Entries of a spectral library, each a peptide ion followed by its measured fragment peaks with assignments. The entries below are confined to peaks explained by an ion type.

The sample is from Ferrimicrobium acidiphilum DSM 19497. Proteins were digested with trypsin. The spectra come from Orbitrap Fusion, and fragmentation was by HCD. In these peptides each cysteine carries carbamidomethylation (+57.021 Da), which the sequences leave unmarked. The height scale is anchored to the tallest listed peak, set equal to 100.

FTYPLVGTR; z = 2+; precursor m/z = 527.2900
120.081 15 immonium F
136.076 33 immonium Y
211.144 4 internal-PL
221.129 14 a2
231.112 15 b2-H2O
249.123 10 b2
321.701 21 y6++
394.178 7 b3-H2O
403.232 12 y7++
432.256 9 y4
545.341 10 y5
642.396 100 y6
805.459 40 y7
906.511 9 y8
Confidence: confident, 99%

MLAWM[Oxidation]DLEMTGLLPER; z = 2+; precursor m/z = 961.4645
245.134 15 b2
401.216 100 y3
502.256 13 b4
514.301 27 y4
684.402 22 y6
785.454 22 y7
803.890 21 y13++
916.497 59 y8
1045.543 53 y9
1158.616 28 y10
1273.654 65 y11
1420.676 33 y12
1606.766 25 y13
1677.813 23 y14
Confidence: confident, 99%

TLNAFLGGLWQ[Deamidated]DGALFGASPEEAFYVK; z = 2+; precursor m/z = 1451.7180
187.144 6 a2
215.140 5 b2
329.183 16 b3
333.157 12 internal-NAF
356.146 9 internal-PEE
382.211 8 b4-H2O
400.220 22 b4
409.246 21 y3
427.183 7 internal-PEEA
446.240 8 internal-LNAF
519.295 9 a5
529.279 21 b5-H2O
547.289 18 b5
556.316 25 y4
574.253 6 internal-PEEAF
627.352 23 y5
642.364 14 b6-H2O
660.375 15 b6
699.388 7 b7-H2O
737.318 10 internal-PEEAFY
756.401 28 y6
774.417 18 b8
869.490 15 b9-H2O
870.479 17 b9-NH3
887.499 17 b9
982.493 94 y8
1056.557 6 b10-NH3
1069.524 67 y9
1073.576 9 b10
1140.561 23 y10
1197.582 100 y11
1202.622 9 b11
1344.652 79 y12
1443.219 6 p-NH3++
1445.711 8 b14
1457.732 47 y13
1528.772 12 y14
1585.792 46 y15
1700.820 33 y16
1811.851 7 y17-H2O
1829.863 30 y17
Confidence: confident, 99%

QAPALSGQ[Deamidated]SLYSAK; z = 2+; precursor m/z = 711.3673
141.102 13 internal-AP-CO
169.097 20 internal-AP
172.108 12 a2
182.092 8 b2-H2O
200.103 14 b2
280.128 9 b3-NH3
282.183 7 internal-PAL
351.167 18 b4-NH3
464.251 9 b5-NH3
602.815 8 y12-H2O++
611.823 100 y12++
647.338 10 y13++
668.363 7 y6
702.365 75 p-H2O++
854.431 24 y8
941.463 72 y9
1054.550 28 y10
1125.590 14 y11
1222.636 81 y12
Confidence: fairly confident, 95%